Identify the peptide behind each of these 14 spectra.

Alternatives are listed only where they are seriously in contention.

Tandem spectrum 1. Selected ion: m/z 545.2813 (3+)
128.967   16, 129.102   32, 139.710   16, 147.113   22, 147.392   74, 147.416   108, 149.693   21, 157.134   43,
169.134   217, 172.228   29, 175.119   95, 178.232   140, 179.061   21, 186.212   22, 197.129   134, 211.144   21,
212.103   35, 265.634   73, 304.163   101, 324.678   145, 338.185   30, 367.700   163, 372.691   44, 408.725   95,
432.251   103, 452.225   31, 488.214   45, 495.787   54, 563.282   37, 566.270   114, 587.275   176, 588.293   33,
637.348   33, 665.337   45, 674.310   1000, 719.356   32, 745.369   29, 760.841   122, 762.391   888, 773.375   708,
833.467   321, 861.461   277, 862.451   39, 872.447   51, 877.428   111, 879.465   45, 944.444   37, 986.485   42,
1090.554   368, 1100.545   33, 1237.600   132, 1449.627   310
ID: PVTVHNNVVSGPEER
Confidence in the match: 99%
Chemical formula: C69H112N22O24; Precursor mass error: +0.1 ppm; Bond coverage: 11 of 14; Residues whose order the peaks leave open: P1-V2, T3-V4, P12-E13
Peak assignments: y6+ (674.310), b7+ (762.391), y7+ (773.375), a8+ (833.467), b8+ (861.461), a2+ (169.134), y5+ (587.275), b6++ (324.678), b2+ (197.129), y11+ (1237.600), y2+ (304.163), y1+ (175.119), y4++ (265.634), y8+ (872.447), b7-H2O++ (372.691), y9+ (986.485), y10+ (1100.545), y13++ (719.356), TVHN internal (452.225), TVH internal (338.185), b7-NH3+ (745.369)

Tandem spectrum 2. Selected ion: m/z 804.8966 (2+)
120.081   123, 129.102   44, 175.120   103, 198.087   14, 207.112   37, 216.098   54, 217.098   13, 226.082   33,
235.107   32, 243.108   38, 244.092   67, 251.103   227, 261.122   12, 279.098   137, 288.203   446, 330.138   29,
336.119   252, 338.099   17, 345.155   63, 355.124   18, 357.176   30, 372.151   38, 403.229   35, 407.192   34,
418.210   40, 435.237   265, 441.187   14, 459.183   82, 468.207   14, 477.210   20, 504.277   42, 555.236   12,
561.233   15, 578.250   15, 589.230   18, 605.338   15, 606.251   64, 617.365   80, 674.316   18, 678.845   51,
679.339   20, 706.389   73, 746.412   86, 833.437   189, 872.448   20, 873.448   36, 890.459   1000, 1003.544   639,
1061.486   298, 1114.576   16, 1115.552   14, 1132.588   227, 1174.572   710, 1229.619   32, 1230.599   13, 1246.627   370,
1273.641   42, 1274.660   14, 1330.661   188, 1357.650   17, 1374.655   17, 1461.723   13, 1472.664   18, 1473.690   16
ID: FSQNELGSELTDIR
Confidence in the match: 99%
Chemical formula: C68H109N19O26; Precursor mass error: -0.3 ppm; Bond coverage: 13 of 13; Residues whose order the peaks leave open: none
Peak assignments: y8+ (890.459), y9+ (1003.544), y2+ (288.203), y11+ (1246.627), y10+ (1132.588), y7+ (833.437), F immonium (120.081), y1+ (175.120), y6+ (746.412), SQNE internal (459.183), y5+ (617.365), NE internal (244.092), b5+ (606.251), b3-H2O+ (345.155), SQ internal (216.098), y12-H2O++ (678.845), y4+ (504.277), QN internal (243.108), QNE internal (372.151), a2+ (207.112), y3+ (403.229), NE-H2O internal (226.082), b2+ (235.107), NEL internal (357.176), b4+ (477.210), y8-H2O+ (872.448), y12-NH3++ (679.339), b5-NH3+ (589.230), y12-NH3+ (1357.650), y10-H2O+ (1114.576), SQ-H2O internal (198.087), y10-NH3+ (1115.552), b2-H2O+ (217.098), y13+ (1461.723)

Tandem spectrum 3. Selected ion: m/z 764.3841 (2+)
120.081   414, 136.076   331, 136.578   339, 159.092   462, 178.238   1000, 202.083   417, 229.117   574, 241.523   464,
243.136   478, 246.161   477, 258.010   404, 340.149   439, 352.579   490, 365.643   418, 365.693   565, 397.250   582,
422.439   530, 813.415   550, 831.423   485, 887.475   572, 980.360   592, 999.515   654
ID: LNSVDWETWLHK
Confidence in the match: 90%
Chemical formula: C71H102N18O20; Precursor mass error: +1.2 ppm; Bond coverage: 3 of 11; Residues whose order the peaks leave open: L1-D5, E7-W9, L10-K12
Peak assignments: y7+ (999.515), y3+ (397.250), y6+ (813.415), W immonium (159.092)

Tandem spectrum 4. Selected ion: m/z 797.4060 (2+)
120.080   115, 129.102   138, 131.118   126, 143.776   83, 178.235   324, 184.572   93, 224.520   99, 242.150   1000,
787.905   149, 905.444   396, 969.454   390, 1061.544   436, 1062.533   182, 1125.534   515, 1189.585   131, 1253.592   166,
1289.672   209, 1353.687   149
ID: LQVQGVGTM[Oxidation]NEVFR
Confidence in the match: 90%
Chemical formula: C68H112N20O22S; Precursor mass error: -0.4 ppm; Bond coverage: 4 of 13; Residues whose order the peaks leave open: L1-Q2, G5-V6, G7-R14
Peak assignments: b2+ (242.150), y10+ (1125.534), y10-CH4SO+ (1061.544), y8-CH4SO+ (905.444), y8+ (969.454), y11+ (1253.592), F immonium (120.080)

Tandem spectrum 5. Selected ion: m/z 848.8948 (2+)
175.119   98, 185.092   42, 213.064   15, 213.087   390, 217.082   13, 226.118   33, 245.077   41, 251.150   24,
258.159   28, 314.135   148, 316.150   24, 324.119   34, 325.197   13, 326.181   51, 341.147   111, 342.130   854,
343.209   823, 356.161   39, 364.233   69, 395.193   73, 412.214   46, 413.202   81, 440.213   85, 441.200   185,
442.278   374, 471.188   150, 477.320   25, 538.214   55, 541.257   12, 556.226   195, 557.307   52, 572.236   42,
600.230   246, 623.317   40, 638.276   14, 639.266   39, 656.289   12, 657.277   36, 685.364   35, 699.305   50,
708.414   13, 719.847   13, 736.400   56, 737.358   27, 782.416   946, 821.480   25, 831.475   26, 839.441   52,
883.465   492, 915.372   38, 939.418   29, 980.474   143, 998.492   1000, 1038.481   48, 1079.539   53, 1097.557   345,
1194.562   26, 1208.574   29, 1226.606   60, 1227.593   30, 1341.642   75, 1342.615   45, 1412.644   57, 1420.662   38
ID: [Gln->pyro-Glu]-QFPDEVDTPQDVPAR
Confidence in the match: 99%
Chemical formula: C74H109N19O27; Precursor mass error: +0.6 ppm; Bond coverage: 12 of 14; Residues whose order the peaks leave open: Q1-F2, P13-A14
Peak assignments: y9+ (998.492), y7+ (782.416), PDE internal (342.130), y3+ (343.209), y8+ (883.465), PD internal (213.087), y4+ (442.278), y10+ (1097.557), b5+ (600.230), PDEVD internal (556.226), PDEV internal (441.200), b4+ (471.188), DTP internal (314.135), y9-H2O+ (980.474), PQD internal (341.147), y1+ (175.119), PQDV internal (440.213), VDTP internal (413.202), y12+ (1341.642), y11+ (1226.606), y10-H2O+ (1079.539), y5+ (557.307), y3-NH3+ (326.181), b6+ (699.305), a5+ (572.236), PD-CO internal (185.092), DE internal (245.077), b3+ (356.161), b8+ (915.372), y13-H2O+ (1420.662), PDEVDT internal (657.277), y6+ (685.364), PDE-H2O internal (324.119), PQ internal (226.118), VDT internal (316.150), y13++ (719.847), DT internal (217.082), y3-H2O+ (325.197)

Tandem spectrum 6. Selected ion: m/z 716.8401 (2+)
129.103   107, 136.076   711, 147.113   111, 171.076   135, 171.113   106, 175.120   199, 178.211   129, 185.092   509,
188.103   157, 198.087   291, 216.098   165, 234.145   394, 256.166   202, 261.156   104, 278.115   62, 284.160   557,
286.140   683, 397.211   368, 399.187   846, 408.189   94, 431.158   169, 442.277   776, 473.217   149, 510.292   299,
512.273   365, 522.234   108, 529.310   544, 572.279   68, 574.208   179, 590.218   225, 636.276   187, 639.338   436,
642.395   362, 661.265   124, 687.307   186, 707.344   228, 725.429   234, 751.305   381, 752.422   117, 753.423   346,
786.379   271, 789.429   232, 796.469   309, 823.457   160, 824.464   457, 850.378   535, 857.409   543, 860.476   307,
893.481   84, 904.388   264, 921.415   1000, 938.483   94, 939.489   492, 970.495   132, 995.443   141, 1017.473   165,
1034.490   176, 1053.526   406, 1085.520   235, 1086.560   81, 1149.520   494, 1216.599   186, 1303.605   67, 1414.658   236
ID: [Acetyl]-AAVDIAVDNNM[Oxidation]NK
Confidence in the match: 99%
Chemical formula: C58H97N17O23S; Precursor mass error: -0.5 ppm; Bond coverage: 11 of 12; Residues whose order the peaks leave open: A1-A2
Peak assignments: y8+ (921.415), b4+ (399.187), AVD internal (286.140), b3+ (284.160), y8-CH4SO+ (857.409), y7+ (850.378), b2+ (185.092), y10+ (1149.520), y6+ (751.305), b5+ (512.273), y7-CH4SO+ (786.379), y8-NH3+ (904.388), y10-CH4SO+ (1085.520), a3+ (256.166), y5+ (636.276), y6-CH4SO+ (687.307), y9+ (1034.490), y9-NH3+ (1017.473), y9-CH4SO+ (970.495), y1+ (147.113), y4+ (522.234), y1-H2O+ (129.103), y2+ (261.156), y3+ (408.189), y5-CH4SO+ (572.279)

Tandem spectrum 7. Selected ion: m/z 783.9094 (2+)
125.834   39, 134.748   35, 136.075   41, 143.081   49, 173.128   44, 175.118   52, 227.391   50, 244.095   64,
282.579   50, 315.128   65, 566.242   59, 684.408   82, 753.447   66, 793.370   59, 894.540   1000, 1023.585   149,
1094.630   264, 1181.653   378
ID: AADGASAEPLPGELLR
Confidence in the match: 99%
Chemical formula: C67H111N19O24; Precursor mass error: -0.4 ppm; Bond coverage: 8 of 15; Residues whose order the peaks leave open: D3-G4, P9-L10, P11-L15
Peak assignments: y8+ (894.540), y11+ (1181.653), y10+ (1094.630), y9+ (1023.585), y6+ (684.408), b4+ (315.128), y1+ (175.118), b2+ (143.081)

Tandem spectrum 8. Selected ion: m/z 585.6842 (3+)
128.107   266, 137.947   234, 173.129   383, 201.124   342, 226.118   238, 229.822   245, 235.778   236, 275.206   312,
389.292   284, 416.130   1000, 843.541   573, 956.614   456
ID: VTINTGNVLNLIDIKK
Confidence in the match: 90%
Chemical formula: C78H139N21O24; Precursor mass error: +0.3 ppm; Bond coverage: 4 of 15; Residues whose order the peaks leave open: V1-T2, I3-V8, N10-I14
Peak assignments: y7+ (843.541), y8+ (956.614), a2+ (173.129), b2+ (201.124), y2+ (275.206)

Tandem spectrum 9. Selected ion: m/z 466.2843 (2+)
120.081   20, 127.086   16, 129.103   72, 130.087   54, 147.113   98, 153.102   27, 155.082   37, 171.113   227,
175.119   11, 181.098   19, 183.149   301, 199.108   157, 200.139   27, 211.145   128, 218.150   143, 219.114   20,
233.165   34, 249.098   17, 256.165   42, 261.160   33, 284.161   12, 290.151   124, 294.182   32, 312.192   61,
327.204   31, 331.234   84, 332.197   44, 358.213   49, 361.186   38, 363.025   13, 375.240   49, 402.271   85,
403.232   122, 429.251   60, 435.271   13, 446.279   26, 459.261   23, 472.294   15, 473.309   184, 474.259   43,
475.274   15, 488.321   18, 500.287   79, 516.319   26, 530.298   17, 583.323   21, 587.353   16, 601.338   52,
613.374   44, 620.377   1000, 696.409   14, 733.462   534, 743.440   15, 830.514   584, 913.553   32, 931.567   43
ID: TPIFAALAK
Confidence in the match: 99%
Chemical formula: C45H74N10O11; Precursor mass error: +0.2 ppm; Bond coverage: 8 of 8; Residues whose order the peaks leave open: none
Peak assignments: y6+ (620.377), y8+ (830.514), y7+ (733.462), PI-CO internal (183.149), a2+ (171.113), y5+ (473.309), b2+ (199.108), y2+ (218.150), PI internal (211.145), FAA internal (290.151), IFAA internal (403.232), y1+ (147.113), y4+ (402.271), y3+ (331.234), PIFAA internal (500.287), y1-H2O+ (129.103), b3+ (312.192), PIFA internal (429.251), y1-NH3+ (130.087), b6+ (601.338), PIF internal (358.213), IFA internal (332.197), PIFAAL internal (613.374), p+ (931.567), AAL internal (256.165), IF-CO internal (233.165), IF internal (261.160), b3-H2O+ (294.182), AALA internal (327.204), y2-H2O+ (200.139), b4+ (459.261), b6-H2O+ (583.323), F immonium (120.081), FA internal (219.114), b2-H2O+ (181.098), b5+ (530.298), b7-H2O+ (696.409)

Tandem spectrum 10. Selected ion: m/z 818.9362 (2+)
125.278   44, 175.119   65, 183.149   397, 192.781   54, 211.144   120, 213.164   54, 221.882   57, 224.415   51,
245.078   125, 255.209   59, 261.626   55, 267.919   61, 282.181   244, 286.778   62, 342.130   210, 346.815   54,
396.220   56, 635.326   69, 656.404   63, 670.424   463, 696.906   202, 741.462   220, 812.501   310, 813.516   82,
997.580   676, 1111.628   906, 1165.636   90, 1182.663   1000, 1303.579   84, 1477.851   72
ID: DEPIANGQAAPIVVSR
Confidence in the match: 99%
Chemical formula: C70H117N21O24; Precursor mass error: -0.1 ppm; Bond coverage: 9 of 15; Residues whose order the peaks leave open: D1-E2, G7-Q8, P11-S15
Peak assignments: y12+ (1182.663), y11+ (1111.628), y10+ (997.580), y6+ (670.424), PI-CO internal (183.149), y8+ (812.501), PIA internal (282.181), y7+ (741.462), b3+ (342.130), y14++ (696.906), b2+ (245.078), PI internal (211.144), y12-NH3+ (1165.636), y1+ (175.119)

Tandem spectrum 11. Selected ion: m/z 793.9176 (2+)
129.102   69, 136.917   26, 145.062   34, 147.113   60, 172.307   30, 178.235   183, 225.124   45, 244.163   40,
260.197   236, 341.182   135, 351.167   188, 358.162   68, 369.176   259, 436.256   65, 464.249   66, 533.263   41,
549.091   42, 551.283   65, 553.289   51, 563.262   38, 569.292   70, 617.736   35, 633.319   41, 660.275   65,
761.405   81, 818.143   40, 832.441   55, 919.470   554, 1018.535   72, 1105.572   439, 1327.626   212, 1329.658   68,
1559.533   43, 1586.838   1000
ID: [Gln->pyro-Glu]-QLGSLSVSAKEEDIK
Confidence in the match: 99%
Chemical formula: C68H115N17O26; Precursor mass error: +0.5 ppm; Bond coverage: 9 of 14; Residues whose order the peaks leave open: Q1-L2, G3-S4, K10-D13
Peak assignments: y8+ (919.470), y10+ (1105.572), b4+ (369.176), y2+ (260.197), b13+ (1327.626), b4-H2O+ (351.167), a4+ (341.182), y6+ (761.405), y9+ (1018.535), b6+ (569.292), y1-H2O+ (129.102), EDI internal (358.162), b5-H2O+ (464.249), b6-H2O+ (551.283), y1+ (147.113), y7+ (832.441), y10++ (553.289), b2+ (225.124), GS internal (145.062)

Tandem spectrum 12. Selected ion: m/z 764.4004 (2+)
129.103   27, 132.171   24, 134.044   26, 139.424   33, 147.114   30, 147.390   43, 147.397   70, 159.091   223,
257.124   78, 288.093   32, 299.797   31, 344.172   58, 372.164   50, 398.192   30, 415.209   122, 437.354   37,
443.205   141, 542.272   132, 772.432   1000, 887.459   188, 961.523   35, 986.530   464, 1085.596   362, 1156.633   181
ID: GGAWAVVDPSVNSLR
Confidence in the match: 90%
Chemical formula: C67H106N20O21; Precursor mass error: +1.4 ppm; Bond coverage: 5 of 14; Residues whose order the peaks leave open: G1-W4, P9-R15
Peak assignments: y7+ (772.432), y9+ (986.530), y10+ (1085.596), W immonium (159.091), y8+ (887.459), y11+ (1156.633), b5+ (443.205), b6+ (542.272), a5+ (415.209), a4+ (344.172), b4+ (372.164)

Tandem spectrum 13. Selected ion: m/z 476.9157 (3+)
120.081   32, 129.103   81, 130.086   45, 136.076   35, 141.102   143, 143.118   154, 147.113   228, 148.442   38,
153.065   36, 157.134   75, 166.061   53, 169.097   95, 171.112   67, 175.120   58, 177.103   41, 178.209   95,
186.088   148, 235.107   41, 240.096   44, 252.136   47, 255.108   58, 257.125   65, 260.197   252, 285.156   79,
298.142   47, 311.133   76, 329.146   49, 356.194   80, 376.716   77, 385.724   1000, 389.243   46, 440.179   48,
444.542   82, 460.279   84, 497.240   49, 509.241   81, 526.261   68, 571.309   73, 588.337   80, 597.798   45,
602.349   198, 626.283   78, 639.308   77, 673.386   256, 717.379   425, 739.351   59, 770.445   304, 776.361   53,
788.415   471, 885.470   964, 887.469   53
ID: VANASTPAEQAELK
Confidence in the match: 99%
Chemical formula: C60H101N17O23; Precursor mass error: -0.2 ppm; Bond coverage: 11 of 13; Residues whose order the peaks leave open: V1-A2, S5-T6
Peak assignments: y8+ (885.470), y7+ (788.415), y6+ (717.379), y2+ (260.197), y1+ (147.113), a2+ (143.118), AN internal (186.088), PA-CO internal (141.102), PA internal (169.097), y4+ (460.279), y1-H2O+ (129.103), b4+ (356.194), y5+ (588.337), b3+ (285.156), PAEQAE internal (626.283), AEQ-H2O internal (311.133), y5-NH3+ (571.309), b6-H2O+ (526.261), b2+ (171.112), ANA internal (257.125), AEQ internal (329.146), PAE internal (298.142), y3+ (389.243), y1-NH3+ (130.086)

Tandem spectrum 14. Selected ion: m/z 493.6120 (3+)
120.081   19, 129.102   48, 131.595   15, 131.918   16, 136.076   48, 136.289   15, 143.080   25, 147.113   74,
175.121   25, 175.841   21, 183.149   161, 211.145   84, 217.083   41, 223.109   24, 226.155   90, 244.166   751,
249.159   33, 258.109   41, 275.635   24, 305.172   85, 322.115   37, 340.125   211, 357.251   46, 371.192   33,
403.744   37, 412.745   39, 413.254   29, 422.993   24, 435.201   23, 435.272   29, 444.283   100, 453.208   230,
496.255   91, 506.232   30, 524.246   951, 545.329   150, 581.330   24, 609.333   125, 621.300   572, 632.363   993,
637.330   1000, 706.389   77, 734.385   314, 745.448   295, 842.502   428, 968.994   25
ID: SDHLALPLSTSLPK
Confidence in the match: 99%
Chemical formula: C66H111N17O21; Precursor mass error: +0.1 ppm; Bond coverage: 11 of 13; Residues whose order the peaks leave open: S1-H3
Peak assignments: b6+ (637.330), y6+ (632.363), b5+ (524.246), y2+ (244.166), y8+ (842.502), b7+ (734.385), y7+ (745.448), b4+ (453.208), b3+ (340.125), LP-CO internal (183.149), y5+ (545.329), b12-H2O++ (609.333), y4+ (444.283), a5+ (496.255), y2-H2O+ (226.155), LP internal (211.145), a7+ (706.389), y1+ (147.113), y1-H2O+ (129.102), y3+ (357.251), y8-H2O++ (412.745), b3-H2O+ (322.115), b5-H2O+ (506.232), HLAL internal (435.272), b4-H2O+ (435.201)

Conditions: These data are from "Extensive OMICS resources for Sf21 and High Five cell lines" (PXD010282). Species listed for the study: Spodoptera frugiperda and Trichoplusia ni. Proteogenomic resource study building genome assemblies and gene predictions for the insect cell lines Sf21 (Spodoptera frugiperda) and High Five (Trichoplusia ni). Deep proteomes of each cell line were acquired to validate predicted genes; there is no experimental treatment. Digested with trypsin. The software merged each recognised isotope cluster into one peak at charge 1.